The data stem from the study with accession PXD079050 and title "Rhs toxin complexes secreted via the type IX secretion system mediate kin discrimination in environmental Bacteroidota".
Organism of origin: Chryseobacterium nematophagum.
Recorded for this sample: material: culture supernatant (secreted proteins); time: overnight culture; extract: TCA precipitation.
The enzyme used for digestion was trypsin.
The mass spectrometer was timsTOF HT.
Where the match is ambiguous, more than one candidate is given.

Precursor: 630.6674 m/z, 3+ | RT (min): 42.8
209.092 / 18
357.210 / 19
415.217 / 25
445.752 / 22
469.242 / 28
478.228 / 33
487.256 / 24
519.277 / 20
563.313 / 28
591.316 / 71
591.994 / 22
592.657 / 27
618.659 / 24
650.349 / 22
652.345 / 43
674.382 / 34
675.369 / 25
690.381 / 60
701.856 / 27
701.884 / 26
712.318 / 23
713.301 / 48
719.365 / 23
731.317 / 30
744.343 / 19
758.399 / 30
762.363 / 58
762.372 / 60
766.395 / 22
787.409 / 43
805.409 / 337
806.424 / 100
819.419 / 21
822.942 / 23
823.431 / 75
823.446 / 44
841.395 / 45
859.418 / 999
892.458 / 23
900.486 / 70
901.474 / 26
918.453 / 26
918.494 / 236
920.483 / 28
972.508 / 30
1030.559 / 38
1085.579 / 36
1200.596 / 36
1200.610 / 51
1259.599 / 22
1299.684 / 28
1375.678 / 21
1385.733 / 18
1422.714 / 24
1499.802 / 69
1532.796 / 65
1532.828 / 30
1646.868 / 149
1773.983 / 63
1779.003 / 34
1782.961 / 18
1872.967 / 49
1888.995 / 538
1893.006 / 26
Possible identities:
* DKFSIVDIIPNEKEDK (firm)
Calculated mass: 1888.9782 Da; Error: +1.1 ppm; Matched intensity: 59%; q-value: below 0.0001; Precursor neutral mass: 1888.980 Da; Order not shown by the fragments: D1-K2, F3-S4, N11-E12, E14-K16
Interpreted peaks:
415.217: int SIVD
469.242: int PNEK
478.228: b4
519.277: y4
591.316: b5
650.349: y11^2+
690.381: b6
744.343: y6-18
762.363: y6
787.409: b7-18
805.409: b7
806.424: b14-17^2+
841.395: y7-18
859.418: y7
900.486: b8-18
901.474: b8-17
918.494: b8
972.508: y8
1085.579: y9
1200.610: y10
1299.684: y11
1499.802: b13
1646.868: y14